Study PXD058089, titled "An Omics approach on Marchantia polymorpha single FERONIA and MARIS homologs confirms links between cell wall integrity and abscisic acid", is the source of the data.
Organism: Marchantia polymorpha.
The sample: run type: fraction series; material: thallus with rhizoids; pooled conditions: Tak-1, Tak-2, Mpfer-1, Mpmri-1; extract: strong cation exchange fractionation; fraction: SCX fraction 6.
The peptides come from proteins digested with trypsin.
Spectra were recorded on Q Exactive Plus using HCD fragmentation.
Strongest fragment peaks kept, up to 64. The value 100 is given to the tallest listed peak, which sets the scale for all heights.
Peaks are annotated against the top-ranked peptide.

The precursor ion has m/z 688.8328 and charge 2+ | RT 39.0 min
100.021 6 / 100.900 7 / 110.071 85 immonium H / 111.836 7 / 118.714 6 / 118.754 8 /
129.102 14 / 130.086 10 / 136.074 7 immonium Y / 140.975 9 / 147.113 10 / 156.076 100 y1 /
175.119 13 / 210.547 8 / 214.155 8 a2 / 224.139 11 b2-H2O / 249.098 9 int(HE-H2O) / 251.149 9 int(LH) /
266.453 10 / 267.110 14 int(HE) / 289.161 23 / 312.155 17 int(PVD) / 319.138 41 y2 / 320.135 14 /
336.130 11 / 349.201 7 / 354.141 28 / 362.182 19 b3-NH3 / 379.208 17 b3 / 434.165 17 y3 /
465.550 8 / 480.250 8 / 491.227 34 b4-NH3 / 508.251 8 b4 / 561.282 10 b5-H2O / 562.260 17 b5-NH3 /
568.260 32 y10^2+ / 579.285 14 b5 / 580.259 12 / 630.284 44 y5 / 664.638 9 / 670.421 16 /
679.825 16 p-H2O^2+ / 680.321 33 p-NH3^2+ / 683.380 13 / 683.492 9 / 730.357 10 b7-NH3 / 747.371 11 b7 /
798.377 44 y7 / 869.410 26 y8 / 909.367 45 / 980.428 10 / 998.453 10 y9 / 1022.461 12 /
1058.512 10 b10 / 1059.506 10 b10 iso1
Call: QLHEAPAPVDYH
Probability: 0.99
PTMs: none; Formula: C62H89N17O19; Theoretical neutral mass: 1375.6521 Da; Share of listed intensity explained: 67%; Bonds covered: 8 of 11; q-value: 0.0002; Protein: Ubiquinol oxidase (AXG93_2550s1220, A0A176VLI5); Species: Marchantia polymorpha; Order not fixed by the main ion series: Q1-L2, P6-A7, P8-V9